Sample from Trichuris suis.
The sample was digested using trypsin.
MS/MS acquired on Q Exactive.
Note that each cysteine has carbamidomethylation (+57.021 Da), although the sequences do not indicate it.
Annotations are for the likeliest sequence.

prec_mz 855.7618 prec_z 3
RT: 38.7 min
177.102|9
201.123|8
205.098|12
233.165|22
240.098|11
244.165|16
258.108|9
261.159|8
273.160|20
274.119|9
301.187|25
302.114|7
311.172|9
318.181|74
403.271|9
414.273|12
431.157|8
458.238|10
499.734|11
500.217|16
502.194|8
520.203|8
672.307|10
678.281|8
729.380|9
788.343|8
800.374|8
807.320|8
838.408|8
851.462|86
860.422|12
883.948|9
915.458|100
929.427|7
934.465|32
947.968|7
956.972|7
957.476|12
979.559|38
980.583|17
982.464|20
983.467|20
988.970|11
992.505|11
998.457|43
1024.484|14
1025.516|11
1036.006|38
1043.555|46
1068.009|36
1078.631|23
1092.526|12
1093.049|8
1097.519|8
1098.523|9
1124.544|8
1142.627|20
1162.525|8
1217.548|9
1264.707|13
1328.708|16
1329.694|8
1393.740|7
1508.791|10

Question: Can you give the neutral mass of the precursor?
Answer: Take the m/z, subtract 1.00728, multiply what remains by 3, and you get 2564.264 Da.

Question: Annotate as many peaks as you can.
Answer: 244.165 [y(2)+], 301.187 [y(3)+], 414.273 [y(4)+], 915.458 [y(8)+], 458.238 [y(8)++], 1043.555 [y(9)+], 1142.627 [y(10)+], 1328.708 [y(11)+], 729.380 [y(12)++], 860.422 [y(14)++], 988.970 [y(16)++], 1024.484 [y(17)++], 1068.009 [y(18)++], 1124.544 [y(19)++], 318.181 [b(3)+], 851.462 [y(8)-CH4SO+], 979.559 [y(9)-CH4SO+], 1078.631 [y(10)-CH4SO+], 1264.707 [y(11)-CH4SO+], 1393.740 [y(12)-CH4SO+], 956.972 [y(16)-CH4SO++], 1036.006 [y(18)-CH4SO++], 431.157 [internal-DEW], 502.194 [internal-PEQM(+15.99)], 520.203 [internal-EQFD], 957.476 [y(16)-CH4SO++ 13C]

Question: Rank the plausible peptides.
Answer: LGFLSAEQFDEWVKPEQM(+15.99)LGPK [very high, 99%]